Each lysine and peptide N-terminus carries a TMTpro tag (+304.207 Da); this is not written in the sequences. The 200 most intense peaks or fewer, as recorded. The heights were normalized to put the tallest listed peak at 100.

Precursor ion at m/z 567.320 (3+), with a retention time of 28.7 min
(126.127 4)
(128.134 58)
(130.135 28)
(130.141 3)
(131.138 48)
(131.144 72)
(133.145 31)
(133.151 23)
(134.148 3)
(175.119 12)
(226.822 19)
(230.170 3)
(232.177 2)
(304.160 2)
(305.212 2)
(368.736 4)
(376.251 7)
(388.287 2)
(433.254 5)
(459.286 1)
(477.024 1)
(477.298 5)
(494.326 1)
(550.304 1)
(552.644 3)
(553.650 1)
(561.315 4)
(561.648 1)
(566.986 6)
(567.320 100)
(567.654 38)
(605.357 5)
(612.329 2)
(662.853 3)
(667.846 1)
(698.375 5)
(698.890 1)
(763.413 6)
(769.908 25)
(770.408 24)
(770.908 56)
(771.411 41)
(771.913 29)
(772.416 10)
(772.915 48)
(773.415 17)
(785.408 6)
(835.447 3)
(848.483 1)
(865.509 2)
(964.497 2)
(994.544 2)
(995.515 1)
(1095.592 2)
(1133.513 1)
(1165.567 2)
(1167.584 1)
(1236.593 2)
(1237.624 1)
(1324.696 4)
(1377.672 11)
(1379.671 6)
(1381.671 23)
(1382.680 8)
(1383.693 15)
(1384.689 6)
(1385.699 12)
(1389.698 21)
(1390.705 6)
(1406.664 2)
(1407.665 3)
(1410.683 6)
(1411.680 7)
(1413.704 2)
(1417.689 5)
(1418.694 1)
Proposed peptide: ATQTEEKER (confident, 99%)
Elemental formula: C59[13C]14H124N16[15N]4O25; Monoisotopic mass: 1698.9398 Da; Intensity explained: 52%; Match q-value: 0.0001; Stretches of unproven order: none
What each peak is: 567.320 is precursor^3+, 131.144 is reporter ion, 128.134 is reporter ion, 131.138 is reporter ion, 567.654 is precursor^3+ iso1, 133.145 is reporter ion, 130.135 is reporter ion, 133.151 is reporter ion, 175.119 is y1, 376.251 is b1, 763.413 is b8^2+, 605.357 is b3, 477.298 is b2, 433.254 is y4^2+, 1324.696 is y8, 561.315 is precursor-H2O^3+, 368.736 is y3^2+, 126.127 is reporter ion, 662.853 is y8^2+, 835.447 is b5, 134.148 is reporter ion, 130.141 is reporter ion, 994.544 is y5, 964.497 is b6, 1095.592 is y6, 305.212 is whole tag, 304.160 is y2, 612.329 is y7^2+, 865.509 is y4, 848.483 is y4-NH3, 459.286 is b2-H2O, 561.648 is precursor-H2O^3+ iso1

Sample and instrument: Peptides were generated by digestion with trypsin. Tandem mass spectra were obtained on Orbitrap Fusion Lumos.